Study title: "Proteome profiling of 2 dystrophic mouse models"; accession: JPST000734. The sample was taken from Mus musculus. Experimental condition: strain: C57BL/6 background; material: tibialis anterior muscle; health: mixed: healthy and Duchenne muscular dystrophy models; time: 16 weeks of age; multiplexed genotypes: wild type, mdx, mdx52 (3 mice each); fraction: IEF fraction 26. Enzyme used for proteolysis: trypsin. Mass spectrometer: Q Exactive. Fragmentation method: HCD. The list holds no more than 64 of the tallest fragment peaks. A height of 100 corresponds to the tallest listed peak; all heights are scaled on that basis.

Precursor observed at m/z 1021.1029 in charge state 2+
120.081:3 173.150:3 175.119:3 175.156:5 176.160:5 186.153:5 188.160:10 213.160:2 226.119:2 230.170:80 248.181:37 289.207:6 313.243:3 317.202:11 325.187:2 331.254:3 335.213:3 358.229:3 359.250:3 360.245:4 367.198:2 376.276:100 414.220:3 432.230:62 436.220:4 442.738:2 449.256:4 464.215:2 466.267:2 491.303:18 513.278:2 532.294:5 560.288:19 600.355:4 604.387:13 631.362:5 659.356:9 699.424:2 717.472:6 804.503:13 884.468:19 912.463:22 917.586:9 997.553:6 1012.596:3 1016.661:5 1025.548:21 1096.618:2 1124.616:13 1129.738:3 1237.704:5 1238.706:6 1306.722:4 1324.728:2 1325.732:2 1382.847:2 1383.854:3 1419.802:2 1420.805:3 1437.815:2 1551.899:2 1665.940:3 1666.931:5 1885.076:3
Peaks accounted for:
376.276	y1 +K[+229.1629]
491.303	y2 +D
604.387	y3 +L
717.472	y4 +L
804.503	y5 +S
917.586	y6 +L
1016.661	y7 +V
1129.738	y8 +L
1382.847	y11 +N[-17.0265]GV
317.202	b1 +[+229.1629]-S
432.230	b2 +D
560.288	b3 +Q
659.356	b4 +V
912.463	b7 +N[-17.0265]GV
1025.548	b8 +L
1124.616	b9 +V
1237.704	b10 +L
1324.728	b11 +S
1437.815	b12 +L
1665.940	b14 +LD
359.250	y1-NH3
414.220	b2-H2O
1306.722	b11-H2O
1419.802	b12-H2O
289.207	a1
532.294	a3
631.362	a4
884.468	a7
997.553	a8
1096.618	a9
1012.596	precursor-NH3++
213.160	internal VL
367.198	internal N[-17.0265]GVL
230.170	tag ion
1238.706	b10 M+1
1325.732	b11 M+1
1383.854	y11 M+1
1420.805	b12-H2O M+1
1666.931	b14 M+1
Top hit: [+229.1629]-SDQVN[-17.0265]GVLVLSLLDK[+229.1629]
ID confidence: medium, 70%